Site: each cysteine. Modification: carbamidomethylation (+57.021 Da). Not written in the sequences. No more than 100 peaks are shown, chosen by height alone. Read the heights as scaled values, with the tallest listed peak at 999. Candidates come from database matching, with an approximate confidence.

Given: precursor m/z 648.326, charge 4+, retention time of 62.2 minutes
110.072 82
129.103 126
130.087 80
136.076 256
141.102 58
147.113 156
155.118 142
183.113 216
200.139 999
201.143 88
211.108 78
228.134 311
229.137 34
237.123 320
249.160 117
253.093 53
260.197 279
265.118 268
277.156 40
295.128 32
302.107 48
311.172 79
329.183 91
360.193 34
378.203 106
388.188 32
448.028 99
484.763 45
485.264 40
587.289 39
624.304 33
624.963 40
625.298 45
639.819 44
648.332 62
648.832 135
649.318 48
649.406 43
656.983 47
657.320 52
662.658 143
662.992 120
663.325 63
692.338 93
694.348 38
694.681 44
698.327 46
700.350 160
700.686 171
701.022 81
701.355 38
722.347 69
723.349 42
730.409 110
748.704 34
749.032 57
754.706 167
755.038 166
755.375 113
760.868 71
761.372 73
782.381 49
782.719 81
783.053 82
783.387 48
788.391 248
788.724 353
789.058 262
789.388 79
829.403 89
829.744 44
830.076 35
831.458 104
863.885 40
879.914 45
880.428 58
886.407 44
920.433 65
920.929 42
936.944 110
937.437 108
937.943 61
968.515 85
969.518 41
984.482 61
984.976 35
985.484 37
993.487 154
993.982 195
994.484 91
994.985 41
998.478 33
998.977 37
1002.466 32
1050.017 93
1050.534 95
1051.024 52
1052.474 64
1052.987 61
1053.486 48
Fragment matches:
ion	m/z
imm(H)	110.07
y1-H2O	129.10
y1-NH3	130.09
imm(Y)	136.08
y1	147.11
a2	200.14
a2 isotope	201.14
b2-NH3	211.11
b2	228.13
b2 isotope	229.14
int. TY-CO	237.12
int. YI-CO	249.16
int. DH	253.09
y2	260.20
int. TY	265.12
int. YI	277.16
b3-H2O	311.17
b3	329.18
int. LTY-H2O	360.19
int. LTY	378.20
y9++	484.76
y9++ isotope	485.26
b14+++	587.29
y16+++	624.96
y16+++ isotope	625.30
y17+++	662.66
y17+++ isotope	662.99
y17+++ 2nd isotope	663.33
y12++	692.34
y18+++	700.35
y18+++ isotope	700.69
y18+++ 2nd isotope	701.02
y18+++ 3rd isotope	701.36
y7	730.41
y19+++	754.71
y19+++ isotope	755.04
y19+++ 2nd isotope	755.38
y13++	760.87
y13++ isotope	761.37
y20+++	788.39
y20+++ isotope	788.72
y20+++ 2nd isotope	789.06
y20+++ 3rd isotope	789.39
y14++	829.40
y8	831.46
y15++	879.91
b14++	880.43
y16++	936.94
y16++ isotope	937.44
y16++ 2nd isotope	937.94
y9	968.52
y9 isotope	969.52
y17-H2O++	984.48
y17-H2O++ isotope	984.98
y17-H2O++ 2nd isotope	985.48
y17++	993.49
y17++ isotope	993.98
y17++ 2nd isotope	994.48
y17++ 3rd isotope	994.99
y18++	1050.02
Best hit: NLTYILNTHHHYDHTGGNLELK (high, 99%)
Mods: none
Formula: C115H172N34O35
Calculated mass: 2589.2724 Da
Neutral mass: 2589.275 Da
Residues whose order the peaks leave open: N1-L2, H11-D13, G16-E20

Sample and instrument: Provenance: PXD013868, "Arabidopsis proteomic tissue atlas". Sampled organism(s): Arabidopsis thaliana. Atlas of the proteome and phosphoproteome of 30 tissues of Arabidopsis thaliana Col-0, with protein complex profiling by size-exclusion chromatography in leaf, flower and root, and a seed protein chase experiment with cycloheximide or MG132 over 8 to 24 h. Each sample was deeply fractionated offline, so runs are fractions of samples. Recorded for this sample: strain: Columbia-0; genotype: wild type. The digest was prepared with trypsin. The spectra come from Q Exactive HF, and fragmentation was by HCD.